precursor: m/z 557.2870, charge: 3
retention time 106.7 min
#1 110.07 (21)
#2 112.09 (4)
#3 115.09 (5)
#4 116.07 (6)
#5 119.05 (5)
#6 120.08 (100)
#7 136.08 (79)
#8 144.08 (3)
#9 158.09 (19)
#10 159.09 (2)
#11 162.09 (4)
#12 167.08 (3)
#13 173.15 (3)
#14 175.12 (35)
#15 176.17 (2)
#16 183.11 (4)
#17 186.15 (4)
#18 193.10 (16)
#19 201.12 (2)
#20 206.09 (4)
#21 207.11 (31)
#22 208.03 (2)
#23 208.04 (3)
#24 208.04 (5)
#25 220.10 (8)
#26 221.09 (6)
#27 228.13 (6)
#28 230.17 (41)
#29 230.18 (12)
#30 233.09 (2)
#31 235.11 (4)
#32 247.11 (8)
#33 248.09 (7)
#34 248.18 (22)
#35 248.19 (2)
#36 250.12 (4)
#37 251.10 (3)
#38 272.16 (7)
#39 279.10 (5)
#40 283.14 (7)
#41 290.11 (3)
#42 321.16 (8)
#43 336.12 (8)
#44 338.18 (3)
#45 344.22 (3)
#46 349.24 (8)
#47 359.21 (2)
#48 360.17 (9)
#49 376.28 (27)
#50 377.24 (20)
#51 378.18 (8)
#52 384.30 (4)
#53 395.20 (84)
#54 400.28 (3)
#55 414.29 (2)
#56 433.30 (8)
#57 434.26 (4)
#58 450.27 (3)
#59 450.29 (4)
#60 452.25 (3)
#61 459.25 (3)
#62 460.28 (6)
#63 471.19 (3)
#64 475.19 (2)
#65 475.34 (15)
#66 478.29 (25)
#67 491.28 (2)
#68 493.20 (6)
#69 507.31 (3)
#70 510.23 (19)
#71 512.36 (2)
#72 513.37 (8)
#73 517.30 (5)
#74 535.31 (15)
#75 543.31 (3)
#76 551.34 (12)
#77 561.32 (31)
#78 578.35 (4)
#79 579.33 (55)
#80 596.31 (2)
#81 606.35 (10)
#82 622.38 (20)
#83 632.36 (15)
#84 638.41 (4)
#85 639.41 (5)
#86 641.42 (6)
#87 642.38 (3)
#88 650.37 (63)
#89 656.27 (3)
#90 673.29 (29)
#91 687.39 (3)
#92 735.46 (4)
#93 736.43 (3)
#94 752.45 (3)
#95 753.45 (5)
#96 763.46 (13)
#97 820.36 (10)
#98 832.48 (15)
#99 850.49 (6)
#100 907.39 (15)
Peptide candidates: {"[+229.1629]-FTTALSFYDGYR": "99%"}
Modifications: a TMT 6/10/11-plex tag on the N-terminus
Formula: C76[13C]4H113N16[15N]O22
Monoisotopic mass: 1668.8351 Da
Error: +2.5 ppm
Explained intensity: 72%
Cleavages seen: 11 of 11
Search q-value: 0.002
Source protein: 6-phosphogluconate dehydrogenase, decarboxylating (PGD, P52209)
Taxon: Homo sapiens
Precursor neutral mass: 1668.839 Da
Order taken from the database: none
Fragment ions: 175.12 (y1), 338.18 (y2), 395.20 (y3), 510.23 (y4), 673.29 (y5), 820.36 (y6), 907.39 (y7), 377.24 (b1), 478.29 (b2), 579.33 (b3), 650.37 (b4), 763.46 (b5), 850.49 (b6), 158.09 (y1-NH3), 321.16 (y2-NH3), 378.18 (y3-NH3), 493.20 (y4-NH3), 656.27 (y5-NH3), 460.28 (b2-H2O), 561.32 (b3-H2O), 632.36 (b4-H2O), 832.48 (b6-H2O), 349.24 (a1), 450.29 (a2), 551.34 (a3), 622.38 (a4), 735.46 (a5), 183.11 (int. LS-H2O), 193.10 (int. GY-CO), 201.12 (int. LS), 207.11 (int. SF-CO), 221.09 (int. GY), 235.11 (int. SF), 251.10 (int. YD-CO), 272.16 (int. ALS), 279.10 (int. YD), 336.12 (int. YDG), 112.09 (imm. R-NH3), 120.08 (imm. F), 136.08 (imm. Y), 230.17 (intact tag)

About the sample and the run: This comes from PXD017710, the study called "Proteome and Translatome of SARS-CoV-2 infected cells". Biological source: Homo sapiens. Sample details: run type: fraction series; material: cells; fraction: 6. The sample was digested using trypsin. These are HCD spectra acquired on Q Exactive HF.